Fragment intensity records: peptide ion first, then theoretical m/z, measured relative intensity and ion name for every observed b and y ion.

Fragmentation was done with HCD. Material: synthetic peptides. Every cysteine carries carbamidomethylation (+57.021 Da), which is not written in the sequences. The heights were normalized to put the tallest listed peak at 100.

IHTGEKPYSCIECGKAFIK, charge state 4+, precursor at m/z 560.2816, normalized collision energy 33
147.113 39 = y(1)
251.150 100 = b(2)
260.197 10 = y(2)
352.198 12 = b(3)
407.265 5 = y(3)
409.219 2 = b(4)
412.228 13 = y(7) 2+
463.740 2 = b(8) 2+
476.750 4 = y(8) 2+
478.302 16 = y(4)
507.256 2 = b(9) 2+
524.923 20 = y(13) 3+
533.292 7 = y(9) 2+
538.262 9 = b(5)
587.271 11 = b(10) 2+
606.397 4 = y(5)
611.287 5 = b(16) 3+
613.307 10 = y(10) 2+
629.643 7 = y(16) 3+
643.814 4 = b(11) 2+
656.823 23 = y(11) 2+
660.310 7 = b(17) 3+
663.325 45 = y(17) 3+
663.419 14 = y(6)
666.357 9 = b(6)
708.335 5 = b(12) 2+
709.012 7 = y(18) 3+
738.355 16 = y(12) 2+
786.881 43 = y(13) 2+
816.861 3 = b(14) 2+
823.449 29 = y(7)
850.929 9 = y(14) 2+
952.492 30 = y(8)
989.961 2 = b(17) 2+
1065.576 9 = y(9)
1225.607 3 = y(10)
1312.639 5 = y(11)

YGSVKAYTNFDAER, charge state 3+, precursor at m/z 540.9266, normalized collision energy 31
175.119 27 = y(1)
188.103 1 = y(3) 2+
221.092 38 = b(2)
303.666 1 = b(6) 2+
304.162 9 = y(2)
308.124 11 = b(3)
319.151 10 = y(5) 2+
375.199 78 = y(3)
385.198 2 = b(7) 2+
407.193 3 = b(4)
435.721 3 = b(8) 2+
490.226 100 = y(4)
492.743 2 = b(9) 2+
566.277 1 = b(10) 2+
606.325 15 = b(6)
607.794 27 = y(10) 2+
637.294 67 = y(5)
657.328 7 = y(11) 2+
700.844 16 = y(12) 2+
729.355 54 = y(13) 2+
751.337 32 = y(6)
769.388 11 = b(7)
852.385 19 = y(7)
870.436 10 = b(8)
984.479 10 = b(9)
1015.448 17 = y(8)
1086.485 22 = y(9)
1214.580 3 = y(10)

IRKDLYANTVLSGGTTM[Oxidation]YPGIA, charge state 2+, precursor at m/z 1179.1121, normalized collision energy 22
357.213 36 = y(4)
513.314 4 = b(4)
520.277 10 = y(5)
667.312 4 = y(6)
789.462 3 = b(6)
860.499 6 = b(7)
919.477 7 = b(17) 2+
974.542 4 = b(8)
983.450 8 = y(10)
1001.009 62 = b(18) 2+
1049.536 7 = b(19) 2+
1070.482 10 = y(11)
1078.046 12 = b(20) 2+
1134.588 100 = b(21) 2+
1174.658 18 = b(10)
1183.566 12 = y(12)
1282.635 5 = y(13)
1287.742 14 = b(11)
1374.774 8 = b(12)

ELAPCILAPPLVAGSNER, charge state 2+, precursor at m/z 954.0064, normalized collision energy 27
175.119 1 = y(1)
243.134 2 = b(2)
304.162 1 = y(2)
314.171 2 = b(3)
411.224 1 = b(4)
418.204 1 = y(3)
505.237 1 = y(4)
520.280 4 = y(10) 2+
562.258 3 = y(5)
571.254 2 = b(5)
633.295 6 = y(6)
684.339 9 = b(6)
732.363 2 = y(7)
748.898 1 = y(14) 2+
797.423 55 = b(7)
797.424 55 = y(15) 2+
832.943 5 = y(16) 2+
845.448 1 = y(8)
868.460 18 = b(8)
942.500 4 = y(9)
965.512 1 = b(9)
1039.553 100 = y(10)
1110.590 28 = y(11)
1175.649 1 = b(11)
1223.674 19 = y(12)
1274.718 1 = b(12)
1336.758 4 = y(13)
1496.789 1 = y(14)
1593.842 2 = y(15)

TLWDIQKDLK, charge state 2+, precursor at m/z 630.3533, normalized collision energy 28
147.113 14 = y(1)
215.139 29 = b(2)
260.197 50 = y(2)
375.224 6 = y(3)
401.218 4 = b(3)
430.248 1 = y(7) 2+
500.759 2 = b(8) 2+
503.319 7 = y(4)
516.245 10 = b(4)
523.287 89 = y(8) 2+
579.830 16 = y(9) 2+
629.329 3 = b(5)
631.377 15 = y(5)
744.461 20 = y(6)
757.388 2 = b(6)
859.488 50 = y(7)
885.483 2 = b(7)
1000.510 46 = b(8)
1045.568 100 = y(8)
1113.594 8 = b(9)
1158.652 1 = y(9)

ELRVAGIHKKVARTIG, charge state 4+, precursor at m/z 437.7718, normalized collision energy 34
189.123 8 = y(2)
243.134 5 = b(2)
308.692 2 = y(6) 2+
337.214 23 = y(9) 3+
372.740 6 = y(7) 2+
374.908 6 = y(10) 3+
393.916 5 = y(11) 3+
399.235 15 = b(3)
411.259 8 = b(11) 3+
417.595 3 = y(12) 3+
436.787 24 = y(8) 2+
446.272 20 = y(4)
486.972 4 = b(13) 3+
498.303 7 = b(4)
502.651 17 = y(14) 3+
502.804 5 = b(9) 2+
505.317 100 = y(9) 2+
517.309 80 = y(5)
520.655 3 = b(14) 3+
540.346 27 = y(15) 3+
558.349 7 = b(15) 3+
561.859 8 = y(10) 2+
590.370 54 = y(11) 2+
616.378 58 = y(6)
616.385 58 = b(11) 2+
625.888 25 = y(12) 2+
626.362 30 = b(6)
675.422 2 = y(13) 2+
739.446 8 = b(7)
744.473 70 = y(7)
872.568 34 = y(8)
876.505 2 = b(8)
1009.627 3 = y(9)

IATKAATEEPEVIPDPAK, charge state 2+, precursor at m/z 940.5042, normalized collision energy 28
147.113 4 = y(1)
185.128 7 = b(2)
218.150 1 = y(2)
286.176 8 = b(3)
315.203 73 = y(3)
414.271 14 = b(4)
430.230 4 = y(4)
485.308 30 = b(5)
527.282 100 = y(5)
556.345 31 = b(6)
571.290 1 = b(11) 2+
612.311 1 = y(11) 2+
640.366 24 = y(6)
657.393 15 = b(7)
739.435 6 = y(7)
786.436 17 = b(8)
797.920 26 = y(15) 2+
848.444 29 = y(16) 2+
868.477 1 = y(8)
883.962 9 = y(17) 2+
915.478 33 = b(9)
965.530 59 = y(9)
1094.573 26 = y(10)
1141.573 4 = b(11)
1223.615 21 = y(11)
1240.642 17 = b(12)
1324.663 40 = y(12)
1353.726 37 = b(13)
1395.700 39 = y(13)
1466.737 31 = y(14)
1565.806 15 = b(15)